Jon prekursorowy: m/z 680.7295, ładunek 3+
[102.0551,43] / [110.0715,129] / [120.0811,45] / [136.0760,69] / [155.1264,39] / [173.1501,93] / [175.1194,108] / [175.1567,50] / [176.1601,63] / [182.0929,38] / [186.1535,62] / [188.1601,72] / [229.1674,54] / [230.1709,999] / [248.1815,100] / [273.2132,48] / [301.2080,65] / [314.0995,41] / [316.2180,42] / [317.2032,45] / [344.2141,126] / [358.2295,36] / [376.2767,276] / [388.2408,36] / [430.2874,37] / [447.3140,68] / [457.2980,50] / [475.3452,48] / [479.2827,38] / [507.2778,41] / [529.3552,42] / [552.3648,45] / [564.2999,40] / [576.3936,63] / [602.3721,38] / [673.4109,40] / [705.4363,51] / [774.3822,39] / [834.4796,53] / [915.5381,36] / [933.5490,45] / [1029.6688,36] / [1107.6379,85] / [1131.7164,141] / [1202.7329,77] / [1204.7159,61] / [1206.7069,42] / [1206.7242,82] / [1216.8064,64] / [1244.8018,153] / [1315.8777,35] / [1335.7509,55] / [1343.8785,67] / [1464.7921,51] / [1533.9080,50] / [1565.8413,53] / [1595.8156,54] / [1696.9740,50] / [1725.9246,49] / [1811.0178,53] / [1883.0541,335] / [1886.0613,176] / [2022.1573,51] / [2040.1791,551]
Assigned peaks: 230.1709 intact tag, 2040.1791 p, 376.2767 y(1), 344.2141 b(1), 1107.6379 b(5), 136.0760 Imm-Y, 576.3936 y(3), 1335.7509 b(7), 1565.8413 b(9), 834.4796 y(5), 1464.7921 b(8), 705.4363 y(4), 1696.9740 y(10), 1533.9080 y(9), 475.3452 y(2), 933.5490 y(6), 102.0551 Imm-E, 316.2180 a(1), 1206.7069 b(6), 507.2778 b(2), 564.2999 b(3), 479.2827 a(2), 915.5381 y(6)-H2O
Likeliest peptide: (+229.16)-NYGWK(+229.16)VEETVK(+229.16) - 0.99
Modifications: a TMT 6/10/11-plex tag on the N-terminus, a TMT 6/10/11-plex tag on K5 and a TMT 6/10/11-plex tag on K11 | Elemental formula: C86[13C]12H153N18[15N]3O25 | Calculated mass: 2039.1660 Da | Protein: Thioredoxin reductase 1, cytoplasmic (TXNRD1, Q16881) | Residues whose order the peaks leave open: W4-K5

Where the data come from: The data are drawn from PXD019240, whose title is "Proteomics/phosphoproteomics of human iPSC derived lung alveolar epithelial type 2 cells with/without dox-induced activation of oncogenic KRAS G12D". organism=Homo sapiens. The digesting enzyme was trypsin. The peptides were measured on Q Exactive HF-X. Note that fragments of known charge are reported as if singly charged.